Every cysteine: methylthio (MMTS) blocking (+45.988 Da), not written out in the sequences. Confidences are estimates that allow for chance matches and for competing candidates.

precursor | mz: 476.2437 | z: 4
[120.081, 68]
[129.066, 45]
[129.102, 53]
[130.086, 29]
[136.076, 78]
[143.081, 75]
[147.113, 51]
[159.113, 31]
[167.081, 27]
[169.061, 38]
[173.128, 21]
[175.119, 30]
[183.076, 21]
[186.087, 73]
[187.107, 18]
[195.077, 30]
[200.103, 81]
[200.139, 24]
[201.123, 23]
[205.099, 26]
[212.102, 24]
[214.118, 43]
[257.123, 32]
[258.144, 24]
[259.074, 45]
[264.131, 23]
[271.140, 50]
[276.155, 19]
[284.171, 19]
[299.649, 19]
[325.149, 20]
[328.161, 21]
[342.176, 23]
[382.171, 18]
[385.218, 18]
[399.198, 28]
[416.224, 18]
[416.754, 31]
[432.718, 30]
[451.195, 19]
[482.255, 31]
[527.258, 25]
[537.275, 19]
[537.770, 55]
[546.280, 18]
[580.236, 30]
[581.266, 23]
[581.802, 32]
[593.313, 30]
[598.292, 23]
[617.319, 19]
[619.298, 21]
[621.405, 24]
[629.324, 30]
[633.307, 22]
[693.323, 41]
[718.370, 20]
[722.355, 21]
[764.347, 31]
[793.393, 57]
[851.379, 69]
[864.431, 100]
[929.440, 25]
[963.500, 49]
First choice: GQAAAQAAAAQVAAEHATHK 99%
Calculated monoisotopic mass: 1900.9504 Da; Precursor mass error: -2.5 ppm; Bond coverage: 17 of 19; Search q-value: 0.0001; From protein: Stomatal closure-related actin-binding protein 1 (AXG93_402s1170, A0A176WCP6)
Identified fragments:
y1: 147.113
y2: 284.171
y3: 385.218
y5: 593.313
y6: 722.355
y7: 793.393
y8: 864.431
y8^2: 432.718
y9: 963.500
y9^2: 482.255
y10^2: 546.280
y11^2: 581.802
y12^2: 617.319
b2: 186.087
b3: 257.123
b4: 328.161
b5: 399.198
b6: 527.258
b7: 598.292
y1-H2O: 129.102
y1-NH3: 130.086
y10-H2O^2: 537.275
y10-NH3^2: 537.770
b2-NH3: 169.061
b5-NH3: 382.171
b7-NH3: 581.266
int. AAA: 214.118
int. QAA: 271.140
int. QAAA: 342.176

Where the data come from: Species of origin: Marchantia polymorpha. Digestion: trypsin. Fragmentation was carried out by HCD, with Orbitrap Exploris 480 as the instrument.